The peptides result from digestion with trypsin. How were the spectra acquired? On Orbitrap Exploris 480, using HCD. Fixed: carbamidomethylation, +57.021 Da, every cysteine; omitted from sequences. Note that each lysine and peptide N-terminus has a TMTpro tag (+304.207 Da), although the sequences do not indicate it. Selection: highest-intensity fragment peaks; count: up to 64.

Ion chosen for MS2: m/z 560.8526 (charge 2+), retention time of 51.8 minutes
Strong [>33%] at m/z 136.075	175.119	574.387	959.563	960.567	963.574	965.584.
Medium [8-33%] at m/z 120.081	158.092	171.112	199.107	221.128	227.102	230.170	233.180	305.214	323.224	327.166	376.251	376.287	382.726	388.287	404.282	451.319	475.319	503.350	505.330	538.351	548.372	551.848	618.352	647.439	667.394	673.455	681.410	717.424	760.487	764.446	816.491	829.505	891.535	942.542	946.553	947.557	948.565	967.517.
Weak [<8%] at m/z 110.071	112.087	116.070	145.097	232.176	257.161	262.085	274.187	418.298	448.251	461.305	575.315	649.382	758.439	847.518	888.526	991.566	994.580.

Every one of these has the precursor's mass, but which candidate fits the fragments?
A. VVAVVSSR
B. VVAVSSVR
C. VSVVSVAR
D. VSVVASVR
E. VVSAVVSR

VVAVSSVR, option B. Matched b and y ion counts: 8 for A, 11 for B, 3 for C, 6 for D and 6 for E.

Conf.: 99%
Fragment annotation:
112.087  immonium R-NH3
158.092  y1-NH3
175.119  y1
257.161  y2-NH3
274.187  y2
305.214  intact tag
376.287  a1
404.282  b1
448.251  y4
503.350  b2
551.848  precursor-H2O++
574.387  b3
618.352  y6
673.455  b4
717.424  y7
760.487  b5
829.505  b6-H2O
847.518  b6